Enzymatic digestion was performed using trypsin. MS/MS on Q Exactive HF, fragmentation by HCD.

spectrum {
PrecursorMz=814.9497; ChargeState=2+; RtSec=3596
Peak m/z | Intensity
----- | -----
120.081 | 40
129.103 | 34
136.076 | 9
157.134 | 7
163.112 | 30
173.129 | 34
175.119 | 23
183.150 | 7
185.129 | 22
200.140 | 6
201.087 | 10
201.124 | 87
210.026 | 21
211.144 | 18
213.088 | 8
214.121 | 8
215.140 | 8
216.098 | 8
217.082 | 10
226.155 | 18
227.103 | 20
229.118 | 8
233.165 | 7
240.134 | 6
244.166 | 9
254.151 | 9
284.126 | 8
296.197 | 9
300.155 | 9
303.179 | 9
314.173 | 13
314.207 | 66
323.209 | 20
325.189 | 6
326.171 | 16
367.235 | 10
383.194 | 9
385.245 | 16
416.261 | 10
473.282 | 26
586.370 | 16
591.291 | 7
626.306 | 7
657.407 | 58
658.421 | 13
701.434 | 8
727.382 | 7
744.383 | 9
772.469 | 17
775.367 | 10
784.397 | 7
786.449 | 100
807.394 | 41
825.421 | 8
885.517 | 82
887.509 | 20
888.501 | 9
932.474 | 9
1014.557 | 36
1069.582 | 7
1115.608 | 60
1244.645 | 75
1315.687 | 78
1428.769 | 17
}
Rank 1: SLLAETEVQ[Deamidated]AIGLGAR
Match probability: 99%
Chemical formula: C70H121N19O25
Calculated mass: 1627.8781 Da
Precursor mass error: +4.1 ppm
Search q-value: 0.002
Neutral mass: 1627.885 Da
Identified fragments: int. LA-28 157.134, a2 173.129, y1 175.119, int. LA 185.129, int. AE 201.087, b2 201.124, int. EV 229.118, b3-18 296.197, int. VQ[Deamidated]A 300.155, y3 303.179, int. LAE 314.173, b3 314.207, b4-18 367.235, b4 385.245, y4 416.261, y5 473.282, y6 586.370, y7 657.407, b7 744.383, y8 786.449, y9 885.517, y10 1014.557, y11 1115.608, y12 1244.645, y13 1315.687, y14 1428.769